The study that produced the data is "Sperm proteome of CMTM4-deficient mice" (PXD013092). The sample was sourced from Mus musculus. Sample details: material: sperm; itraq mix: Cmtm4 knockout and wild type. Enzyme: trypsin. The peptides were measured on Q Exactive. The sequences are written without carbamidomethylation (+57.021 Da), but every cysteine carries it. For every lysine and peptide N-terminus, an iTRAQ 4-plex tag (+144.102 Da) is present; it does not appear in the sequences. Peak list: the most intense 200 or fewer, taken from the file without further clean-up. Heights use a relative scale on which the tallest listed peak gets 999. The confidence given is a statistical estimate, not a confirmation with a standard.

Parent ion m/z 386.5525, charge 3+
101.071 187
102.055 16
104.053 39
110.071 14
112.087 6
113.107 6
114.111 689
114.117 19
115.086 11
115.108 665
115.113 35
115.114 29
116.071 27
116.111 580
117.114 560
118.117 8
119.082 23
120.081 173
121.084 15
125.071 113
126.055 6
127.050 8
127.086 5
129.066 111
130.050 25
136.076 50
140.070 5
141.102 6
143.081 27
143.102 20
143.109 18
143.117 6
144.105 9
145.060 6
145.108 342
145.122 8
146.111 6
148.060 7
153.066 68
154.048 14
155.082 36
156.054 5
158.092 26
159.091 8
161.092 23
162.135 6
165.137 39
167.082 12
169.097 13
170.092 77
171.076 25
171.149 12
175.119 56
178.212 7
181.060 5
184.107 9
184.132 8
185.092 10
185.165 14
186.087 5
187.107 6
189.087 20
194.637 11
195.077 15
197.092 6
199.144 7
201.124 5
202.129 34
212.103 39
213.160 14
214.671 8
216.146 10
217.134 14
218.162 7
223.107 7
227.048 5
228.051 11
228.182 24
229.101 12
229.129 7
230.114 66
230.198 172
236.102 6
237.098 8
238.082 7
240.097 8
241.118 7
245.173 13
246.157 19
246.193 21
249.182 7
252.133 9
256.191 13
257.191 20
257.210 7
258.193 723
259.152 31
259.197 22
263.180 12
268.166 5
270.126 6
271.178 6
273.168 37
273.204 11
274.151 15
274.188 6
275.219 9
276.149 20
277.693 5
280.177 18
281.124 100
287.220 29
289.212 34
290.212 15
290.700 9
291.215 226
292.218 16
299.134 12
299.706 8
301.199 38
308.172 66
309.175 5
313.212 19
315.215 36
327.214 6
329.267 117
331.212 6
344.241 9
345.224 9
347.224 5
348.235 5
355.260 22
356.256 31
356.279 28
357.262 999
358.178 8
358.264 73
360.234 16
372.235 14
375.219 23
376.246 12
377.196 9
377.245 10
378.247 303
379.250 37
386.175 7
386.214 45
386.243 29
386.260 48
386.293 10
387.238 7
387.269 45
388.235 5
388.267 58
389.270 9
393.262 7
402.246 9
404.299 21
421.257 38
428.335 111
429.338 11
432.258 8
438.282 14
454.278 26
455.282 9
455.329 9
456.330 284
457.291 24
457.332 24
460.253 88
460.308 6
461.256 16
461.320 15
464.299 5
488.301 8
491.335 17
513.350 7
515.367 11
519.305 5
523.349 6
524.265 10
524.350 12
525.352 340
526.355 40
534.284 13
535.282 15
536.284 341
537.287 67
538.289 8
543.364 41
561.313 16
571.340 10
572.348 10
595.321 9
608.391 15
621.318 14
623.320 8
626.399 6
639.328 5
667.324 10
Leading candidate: YLDMISK
P(correct): 98%
Theoretical neutral mass: 1156.6406 Da; Error: -4.2 ppm; Intensity explained: 41%; Bonds covered: 6 of 6; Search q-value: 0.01; From protein: Fibrous sheath-interacting protein 2 (Fsip2, A2ARZ3); Species: Mus musculus; Observed mass: 1156.636 Da; Residues whose order the peaks leave open: none
Interpreted peaks:
104.053: Imm-M
114.111: tag reporter
114.117: tag reporter
115.108: tag reporter
115.113: tag reporter
115.114: tag reporter
116.111: tag reporter
117.114: tag reporter
118.117: tag reporter 13C
136.076: Imm-Y
145.108: tag ion
146.111: tag ion 13C
273.204: y1-H2O
274.188: y1-NH3
280.177: a1
291.215: y1
292.218: y1 13C
308.172: b1
309.175: b1 13C
360.234: y2-H2O
378.247: y2
379.250: y2 13C
393.262: a2
421.257: b2
491.335: y3
536.284: b3
537.287: b3 13C
538.289: b3 13C2
639.328: a4
667.324: b4